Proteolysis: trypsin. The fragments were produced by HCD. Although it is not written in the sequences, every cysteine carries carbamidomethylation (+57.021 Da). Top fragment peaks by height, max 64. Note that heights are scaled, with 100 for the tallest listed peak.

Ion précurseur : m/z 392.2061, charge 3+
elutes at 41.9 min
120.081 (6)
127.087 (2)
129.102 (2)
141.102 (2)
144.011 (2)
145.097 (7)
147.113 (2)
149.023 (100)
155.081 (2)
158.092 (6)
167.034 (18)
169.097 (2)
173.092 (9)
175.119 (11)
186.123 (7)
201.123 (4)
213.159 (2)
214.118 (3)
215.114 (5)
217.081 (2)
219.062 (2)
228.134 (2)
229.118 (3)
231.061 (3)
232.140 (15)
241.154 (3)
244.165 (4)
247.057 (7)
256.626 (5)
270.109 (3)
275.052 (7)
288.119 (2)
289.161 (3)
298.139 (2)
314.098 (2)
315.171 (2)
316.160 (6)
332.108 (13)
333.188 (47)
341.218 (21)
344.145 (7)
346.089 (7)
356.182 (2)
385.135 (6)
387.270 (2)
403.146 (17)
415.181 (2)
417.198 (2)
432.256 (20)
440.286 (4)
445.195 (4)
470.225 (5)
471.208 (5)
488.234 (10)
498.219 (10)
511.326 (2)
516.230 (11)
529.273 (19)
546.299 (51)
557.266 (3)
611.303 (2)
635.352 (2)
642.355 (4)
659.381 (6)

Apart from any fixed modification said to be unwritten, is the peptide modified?
No, none.

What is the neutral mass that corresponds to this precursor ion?
(m/z − 1.00728) × 3 = 1173.596 Da.

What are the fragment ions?
145.097 [a2], 155.081 [b2-18], 158.092 [y1-17], 173.092 [b2], 175.119 [y1], 186.123 [NV-28 internal], 201.123 [VT internal], 214.118 [NV internal], 215.114 [y2-17], 217.081 [TD internal], 228.134 [IN internal], 229.118 [DL internal], 231.061 [DD internal], 232.140 [y2], 270.109 [b3-18], 288.119 [b3], 314.098 [TDD-18 internal], 316.160 [y3-17], 332.108 [TDD internal], 333.188 [y3], 341.218 [LIN internal], 344.145 [DDL internal], 385.135 [b4-18], 403.146 [b4], 432.256 [y4], 440.286 [LINV internal], 445.195 [TDDL internal], 488.234 [a5], 498.219 [b5-18], 516.230 [b5], 529.273 [y5-17], 546.299 [y5], 611.303 [b6-18], 642.355 [y6-17], 659.381 [y6]

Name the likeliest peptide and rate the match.
ATDDLINVTGR
Match confidence: confident
Runners-up: nothing close